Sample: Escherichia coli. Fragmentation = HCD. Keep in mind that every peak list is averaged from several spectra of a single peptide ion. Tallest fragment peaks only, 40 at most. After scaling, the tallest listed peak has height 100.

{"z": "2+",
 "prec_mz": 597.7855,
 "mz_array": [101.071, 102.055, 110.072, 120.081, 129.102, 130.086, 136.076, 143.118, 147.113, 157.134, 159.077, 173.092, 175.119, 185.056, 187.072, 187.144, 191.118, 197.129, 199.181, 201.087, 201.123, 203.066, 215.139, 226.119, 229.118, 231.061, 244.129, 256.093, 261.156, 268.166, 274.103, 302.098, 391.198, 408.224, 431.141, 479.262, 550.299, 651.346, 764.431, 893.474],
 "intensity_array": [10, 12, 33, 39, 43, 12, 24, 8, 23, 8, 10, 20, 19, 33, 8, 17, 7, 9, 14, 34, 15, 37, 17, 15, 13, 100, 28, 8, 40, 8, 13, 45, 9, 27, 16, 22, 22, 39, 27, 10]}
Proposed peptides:
1) DDAELTAAFNK, probability 99%
Molecular formula: C51H79N13O20
Matched intensity: 76%
Cleavages seen: 9 of 10
Matched peaks: 147.113 is y1; 261.156 is y2; 408.224 is y3; 479.262 is y4; 550.299 is y5; 651.346 is y6; 764.431 is y7; 893.474 is y8; 231.061 is b2; 302.098 is b3; 431.141 is b4; 129.102 is y1-H2O; 130.086 is y1-NH3; 244.129 is y2-NH3; 391.198 is y3-NH3; 203.066 is a2; 274.103 is a3; 159.077 is int. DA-CO; 173.092 is int. TA; 187.072 is int. DA; 187.144 is int. LT-CO; 197.129 is int. LT-H2O; 201.087 is int. AE; 215.139 is int. LT; 102.055 is Imm-E; 120.081 is Imm-F